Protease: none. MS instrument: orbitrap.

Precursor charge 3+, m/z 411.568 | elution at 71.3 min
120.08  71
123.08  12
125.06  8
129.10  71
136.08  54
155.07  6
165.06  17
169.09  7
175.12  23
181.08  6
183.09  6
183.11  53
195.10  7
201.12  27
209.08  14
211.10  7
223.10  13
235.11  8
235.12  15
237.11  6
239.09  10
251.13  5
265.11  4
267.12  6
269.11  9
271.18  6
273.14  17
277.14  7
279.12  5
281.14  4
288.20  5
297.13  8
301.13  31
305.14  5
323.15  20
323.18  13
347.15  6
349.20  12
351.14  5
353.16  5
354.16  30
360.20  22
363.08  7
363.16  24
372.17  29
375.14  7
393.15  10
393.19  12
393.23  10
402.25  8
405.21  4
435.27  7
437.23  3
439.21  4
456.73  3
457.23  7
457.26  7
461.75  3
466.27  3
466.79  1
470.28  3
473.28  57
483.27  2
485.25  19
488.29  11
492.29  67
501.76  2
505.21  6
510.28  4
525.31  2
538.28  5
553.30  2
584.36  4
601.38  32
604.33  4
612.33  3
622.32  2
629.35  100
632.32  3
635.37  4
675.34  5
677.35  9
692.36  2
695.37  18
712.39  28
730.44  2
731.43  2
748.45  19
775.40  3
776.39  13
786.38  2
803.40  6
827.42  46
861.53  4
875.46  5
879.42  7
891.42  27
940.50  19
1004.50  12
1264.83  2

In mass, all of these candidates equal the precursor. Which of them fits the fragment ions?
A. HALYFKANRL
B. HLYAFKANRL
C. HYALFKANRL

C = HYALFKANRL.

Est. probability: 99%
Identified fragments:
288.20 y2
402.25 y3
473.28 y4
601.38 y5
748.45 y6
861.53 y7
466.79 y8++
301.13 b2
372.17 b3
485.25 b4
632.32 b5
271.18 y2-NH3
584.36 y5-NH3
731.43 y6-NH3
354.16 b3-H2O
273.14 a2
457.26 a4
604.33 a5
470.28 int. KANR
120.08 Imm-F
136.08 Imm-Y